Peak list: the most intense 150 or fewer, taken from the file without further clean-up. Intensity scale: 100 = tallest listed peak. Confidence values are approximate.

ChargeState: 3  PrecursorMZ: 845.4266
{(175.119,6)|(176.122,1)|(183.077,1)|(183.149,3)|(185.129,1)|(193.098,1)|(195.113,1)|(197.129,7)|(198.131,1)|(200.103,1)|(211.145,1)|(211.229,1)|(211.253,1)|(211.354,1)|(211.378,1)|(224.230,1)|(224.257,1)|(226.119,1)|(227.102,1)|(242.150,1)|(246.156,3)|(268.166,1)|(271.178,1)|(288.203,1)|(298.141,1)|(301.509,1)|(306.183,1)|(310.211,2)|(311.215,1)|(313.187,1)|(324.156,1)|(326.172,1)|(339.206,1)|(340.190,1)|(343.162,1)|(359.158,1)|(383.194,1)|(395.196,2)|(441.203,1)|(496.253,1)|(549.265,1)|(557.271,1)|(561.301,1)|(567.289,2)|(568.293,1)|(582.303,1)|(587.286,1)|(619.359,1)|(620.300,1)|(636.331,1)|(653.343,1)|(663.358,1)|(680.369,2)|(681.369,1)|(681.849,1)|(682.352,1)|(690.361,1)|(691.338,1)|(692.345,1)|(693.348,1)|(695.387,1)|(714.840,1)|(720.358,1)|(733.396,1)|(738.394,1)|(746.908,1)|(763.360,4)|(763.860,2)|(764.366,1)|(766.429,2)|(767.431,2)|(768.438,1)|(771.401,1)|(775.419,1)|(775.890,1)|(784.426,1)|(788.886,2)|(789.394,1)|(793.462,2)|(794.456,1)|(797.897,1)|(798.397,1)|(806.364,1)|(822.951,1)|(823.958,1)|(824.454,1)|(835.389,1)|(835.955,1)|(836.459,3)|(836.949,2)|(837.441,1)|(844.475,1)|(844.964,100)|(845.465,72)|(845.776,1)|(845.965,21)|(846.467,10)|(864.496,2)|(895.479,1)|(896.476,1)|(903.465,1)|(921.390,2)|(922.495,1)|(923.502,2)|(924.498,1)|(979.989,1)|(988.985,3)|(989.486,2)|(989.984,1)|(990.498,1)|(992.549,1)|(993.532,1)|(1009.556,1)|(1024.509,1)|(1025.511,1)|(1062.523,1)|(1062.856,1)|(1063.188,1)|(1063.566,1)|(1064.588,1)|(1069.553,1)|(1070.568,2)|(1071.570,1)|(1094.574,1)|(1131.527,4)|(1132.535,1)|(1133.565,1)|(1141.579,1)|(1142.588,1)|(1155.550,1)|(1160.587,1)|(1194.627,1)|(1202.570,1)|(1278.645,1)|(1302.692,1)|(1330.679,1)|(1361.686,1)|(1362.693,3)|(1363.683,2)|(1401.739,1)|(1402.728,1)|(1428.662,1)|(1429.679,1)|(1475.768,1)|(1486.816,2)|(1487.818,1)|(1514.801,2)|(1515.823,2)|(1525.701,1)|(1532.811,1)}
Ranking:
1) LGAATWALPQPPEAPLDDAASTDAR, probability 0.98
Mods: none
Monoisotopic mass: 2533.2449 Da
Precursor error: +5.2 ppm
Share of listed intensity explained: 13%
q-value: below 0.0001
Measured neutral mass: 2533.258 Da
Peaks accounted for:
* 175.119 = y1+
* 246.156 = y2+
* 549.265 = y5+
* 620.300 = y6+
* 691.338 = y7+
* 806.364 = y8+
* 921.390 = y9+
* 1131.527 = y11+
* 1202.570 = y12+
* 1428.662 = y14+
* 714.840 = y14++
* 1525.701 = y15+
* 763.360 = y15++
* 242.150 = b3+
* 313.187 = b4+
* 1009.556 = b10+
* 582.303 = b6-H2O+
* 653.343 = b7-H2O+
* 766.429 = b8-H2O+
* 200.103 = internal-GAA
* 298.141 = internal-PEA
* 324.156 = internal-PPE
* 326.172 = internal-PLD
* 339.206 = internal-LPQ
* 176.122 = y1+ M+1
* 692.345 = y7+ M+1
* 693.348 = y7+ M+2
* 763.860 = y15++ M+1
* 764.366 = y15++ M+2
* 767.431 = b8-H2O+ M+1
* 768.438 = b8-H2O+ M+2
* 1132.535 = y11+ M+1

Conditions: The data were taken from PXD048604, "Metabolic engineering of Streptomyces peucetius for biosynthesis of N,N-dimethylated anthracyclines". This sample is of Streptomyces peucetius subsp. caesius origin. Biomass lysed in SDS buffer, chloroform-methanol precipitation, RapiGest, DTT/iodoacetamide, trypsin digestion, StageTip C18 desalting; nanoLC (HSS T3 C18) on Q Exactive HF, positive DDA, MaxQuant LFQ. Protease: trypsin. Spectra were acquired by HCD fragmentation; the instrument was Q Exactive HF.